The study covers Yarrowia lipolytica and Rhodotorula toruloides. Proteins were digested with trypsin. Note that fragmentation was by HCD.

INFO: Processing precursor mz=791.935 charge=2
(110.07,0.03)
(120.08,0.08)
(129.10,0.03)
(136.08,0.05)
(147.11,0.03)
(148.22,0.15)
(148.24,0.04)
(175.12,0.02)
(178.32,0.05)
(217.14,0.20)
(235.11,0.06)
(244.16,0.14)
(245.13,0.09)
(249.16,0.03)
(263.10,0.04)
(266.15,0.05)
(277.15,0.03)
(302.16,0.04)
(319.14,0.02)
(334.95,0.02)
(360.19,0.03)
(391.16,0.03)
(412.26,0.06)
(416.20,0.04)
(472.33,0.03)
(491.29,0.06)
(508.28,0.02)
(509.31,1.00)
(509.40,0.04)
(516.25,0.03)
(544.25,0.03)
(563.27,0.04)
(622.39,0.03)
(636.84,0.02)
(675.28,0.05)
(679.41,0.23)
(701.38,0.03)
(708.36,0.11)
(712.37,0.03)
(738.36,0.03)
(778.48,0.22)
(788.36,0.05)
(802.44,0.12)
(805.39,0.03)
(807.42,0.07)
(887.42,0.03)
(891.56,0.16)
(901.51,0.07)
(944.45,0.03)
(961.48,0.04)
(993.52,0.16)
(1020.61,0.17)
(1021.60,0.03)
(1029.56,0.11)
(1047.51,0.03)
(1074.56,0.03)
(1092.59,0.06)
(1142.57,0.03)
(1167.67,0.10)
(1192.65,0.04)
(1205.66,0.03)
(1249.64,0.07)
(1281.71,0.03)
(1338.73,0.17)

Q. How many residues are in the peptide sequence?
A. The peptide has 15 residues.

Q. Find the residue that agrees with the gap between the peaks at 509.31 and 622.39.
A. With a residue mass of 113.08, leucine or isoleucine (L/I) matches the gap of 113.08.

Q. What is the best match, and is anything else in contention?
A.
1. MLGNFQ[+0.9840]LVGIPPAPK [0.99]

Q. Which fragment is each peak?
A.
  147.11 y_1
  244.16 y_2
  412.26 y_4
  509.31 y_5
  622.39 y_6
  679.41 y_7
  778.48 y_8
  891.56 y_9
  1020.61 y_10
  1167.67 y_11
  1281.71 y_12
  1338.73 y_13
  245.13 b_2
  302.16 b_3
  416.20 b_4
  563.27 b_5
  805.39 b_7
  961.48 b_9
  1074.56 b_10
  129.10 y_1-H2O
  675.28 b_6-NH3
  788.36 b_7-NH3
  944.45 b_9-NH3
  217.14 a_2
  266.15 int. PPA
  319.14 int. GNF
  391.16 int. NFQ[+0.9840]
  120.08 imm F

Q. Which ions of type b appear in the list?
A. b2, b3, b4, b5, b7, b9 and b10.

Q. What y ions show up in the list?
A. y1, y2, y4, y5, y6, y7, y8, y9, y10, y11, y12 and y13.

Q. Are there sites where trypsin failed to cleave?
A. The peptide contains none.